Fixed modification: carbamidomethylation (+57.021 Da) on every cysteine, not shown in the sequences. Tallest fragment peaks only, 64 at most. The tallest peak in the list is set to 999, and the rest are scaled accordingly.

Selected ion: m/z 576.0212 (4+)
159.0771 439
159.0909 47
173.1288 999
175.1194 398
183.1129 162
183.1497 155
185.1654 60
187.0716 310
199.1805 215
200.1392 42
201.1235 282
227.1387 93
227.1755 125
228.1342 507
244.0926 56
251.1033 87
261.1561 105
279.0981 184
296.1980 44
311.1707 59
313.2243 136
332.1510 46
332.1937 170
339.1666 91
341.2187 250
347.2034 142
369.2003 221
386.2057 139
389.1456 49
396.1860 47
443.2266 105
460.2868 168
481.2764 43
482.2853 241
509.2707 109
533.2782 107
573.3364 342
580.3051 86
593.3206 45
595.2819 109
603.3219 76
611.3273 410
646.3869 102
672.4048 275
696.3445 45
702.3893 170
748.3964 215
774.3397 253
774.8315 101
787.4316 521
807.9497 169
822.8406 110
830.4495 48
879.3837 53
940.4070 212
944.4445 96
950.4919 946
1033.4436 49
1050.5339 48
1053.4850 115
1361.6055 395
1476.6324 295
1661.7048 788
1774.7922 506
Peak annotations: 175.1194 -> y1 | 369.2003 -> y3 | 482.2853 -> y4 | 611.3273 -> y5 | 595.2819 -> y9 2+ | 1361.6055 -> y11 | 1476.6324 -> y12 | 774.3397 -> y13 2+ | 1661.7048 -> y14 | 1774.7922 -> y15 | 944.4445 -> y16 2+ | 187.0716 -> b2 | 244.0926 -> b3 | 593.3206 -> y5-H2O | 822.8406 -> y14-NH3 2+ | 879.3837 -> y15-NH3 2+ | 396.1860 -> b5-H2O | 509.2707 -> b6-H2O | 159.0771 -> a2 | 228.1342 -> GGL internal | 341.2187 -> LLN internal
Putative IDs:
1. GEGGLLLNADGDRFCDELGHR (confident, 99%)
Chemical formula: C95H149N31O34S
Error: -2.0 ppm
Matched intensity: 43%
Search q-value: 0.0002
Residues the ladder does not order: G1-E2, G4-L5, G11-D12, R13-D16, G19-H20

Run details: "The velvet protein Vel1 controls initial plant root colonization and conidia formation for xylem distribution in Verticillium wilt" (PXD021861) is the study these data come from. Source organism: Verticillium dahliae JR2. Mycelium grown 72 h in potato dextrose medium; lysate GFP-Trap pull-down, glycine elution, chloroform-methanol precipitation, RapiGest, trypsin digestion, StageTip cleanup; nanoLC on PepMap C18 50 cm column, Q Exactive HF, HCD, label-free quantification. Sample conditions: strain: JR2; material: mycelium; medium: potato dextrose medium; time: 72 h growth; extract: GFP-Trap affinity pull-down. Proteolytic enzyme: trypsin. Data were collected on Q Exactive HF. The peak lists were processed by MaxQuant, which moves fragments of known charge to their 1+ m/z.